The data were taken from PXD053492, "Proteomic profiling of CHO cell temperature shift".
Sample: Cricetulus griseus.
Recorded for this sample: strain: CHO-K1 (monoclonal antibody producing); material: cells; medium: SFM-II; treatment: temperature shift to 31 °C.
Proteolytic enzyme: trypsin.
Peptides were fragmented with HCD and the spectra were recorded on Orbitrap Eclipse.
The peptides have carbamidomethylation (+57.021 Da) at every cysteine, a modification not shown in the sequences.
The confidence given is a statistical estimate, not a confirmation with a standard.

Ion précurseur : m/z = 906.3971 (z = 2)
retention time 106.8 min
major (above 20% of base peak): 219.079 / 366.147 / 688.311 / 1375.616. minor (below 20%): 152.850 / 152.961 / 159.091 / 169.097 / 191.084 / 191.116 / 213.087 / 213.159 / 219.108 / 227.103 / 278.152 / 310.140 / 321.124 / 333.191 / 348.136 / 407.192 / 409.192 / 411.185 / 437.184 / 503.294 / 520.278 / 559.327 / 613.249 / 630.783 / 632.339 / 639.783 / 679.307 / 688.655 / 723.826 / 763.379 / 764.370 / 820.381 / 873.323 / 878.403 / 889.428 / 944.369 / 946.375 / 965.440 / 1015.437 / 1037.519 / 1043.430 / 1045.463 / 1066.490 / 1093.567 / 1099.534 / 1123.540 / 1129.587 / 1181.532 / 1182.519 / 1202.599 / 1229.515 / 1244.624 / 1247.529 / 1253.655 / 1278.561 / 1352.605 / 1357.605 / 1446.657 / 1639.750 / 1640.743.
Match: SMFAPPDTSDMEAVWK (confidence 0.99)
Modified residues: none | Molecular formula: C80H118N18O26S2 | Bond coverage: 11 of 15 | Protein: Vesicle-associated membrane protein, associated protein B and C (Vapb, A0A3L7HJ29) | Location: 92-107 | Observed mass: 1810.780 Da | Order not shown by the fragments: S1-M2, P6-D7, A13-V14, W15-K16
Ions assigned: 159.091 immonium W, 169.097 int. AP, 191.084 a2, 213.087 int. PD, 219.079 b2, 310.140 int. PPD, 333.191 y2, 348.136 b3-H2O, 366.147 b3, 409.192 a4, 411.185 int. PPDT, 437.184 b4, 503.294 y4, 613.249 int. PPDTSD, 630.783 y11-H2O(2+), 632.339 y5, 639.783 y11(2+), 679.307 y12-H2O(2+), 688.311 y12(2+), 723.826 y13(2+), 763.379 y6, 878.403 y7, 965.440 y8, 1066.490 y9, 1278.561 y11, 1357.605 y12-H2O, 1375.616 y12, 1446.657 y13